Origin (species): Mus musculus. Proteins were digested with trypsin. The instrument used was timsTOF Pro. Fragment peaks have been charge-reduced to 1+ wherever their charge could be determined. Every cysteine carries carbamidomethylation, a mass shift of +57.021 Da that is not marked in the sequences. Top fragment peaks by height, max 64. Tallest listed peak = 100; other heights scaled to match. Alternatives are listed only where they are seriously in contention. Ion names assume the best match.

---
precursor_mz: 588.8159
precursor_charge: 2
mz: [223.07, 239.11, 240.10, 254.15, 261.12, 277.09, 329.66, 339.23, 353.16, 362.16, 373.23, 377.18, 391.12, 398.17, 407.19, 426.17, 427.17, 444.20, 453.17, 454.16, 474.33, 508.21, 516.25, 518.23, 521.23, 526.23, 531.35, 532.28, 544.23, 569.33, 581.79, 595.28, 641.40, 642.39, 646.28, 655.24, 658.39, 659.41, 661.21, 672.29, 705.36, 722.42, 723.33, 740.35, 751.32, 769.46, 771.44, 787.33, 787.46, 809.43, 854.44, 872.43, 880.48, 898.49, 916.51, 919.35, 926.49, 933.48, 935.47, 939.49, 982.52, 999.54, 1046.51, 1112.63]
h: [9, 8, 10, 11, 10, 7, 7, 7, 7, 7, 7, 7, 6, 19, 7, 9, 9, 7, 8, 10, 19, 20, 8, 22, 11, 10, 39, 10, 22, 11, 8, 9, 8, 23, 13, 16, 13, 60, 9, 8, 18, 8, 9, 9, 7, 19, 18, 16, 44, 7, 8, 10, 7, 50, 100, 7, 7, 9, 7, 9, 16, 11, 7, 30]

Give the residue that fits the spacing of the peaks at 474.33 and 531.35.
Measured gap 57.02 versus residue mass 57.02: a match to glycine (G).

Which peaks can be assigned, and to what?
{"916.51": "y(8)", "659.41": "y(6)", "898.49": "y(8)-H2O", "787.46": "y(7)", "531.35": "y(5)", "642.39": "y(6)-NH3", "518.23": "b(4)", "769.46": "y(7)-H2O", "474.33": "y(4)", "787.33": "b(7)-NH3", "646.28": "b(5)", "999.54": "y(9)-CH4SO", "261.12": "b(2)", "532.28": "y(9)^2", "740.35": "b(7)-CH4SO", "641.40": "y(6)-H2O", "1046.51": "y(9)-NH3"}

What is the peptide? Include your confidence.
1) LM[Oxidation]EQQGTLLK - 99%

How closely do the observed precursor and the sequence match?
Referenced to the computed m/z of 588.8183, the error is -4.0 ppm.

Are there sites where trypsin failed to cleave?
No site was missed.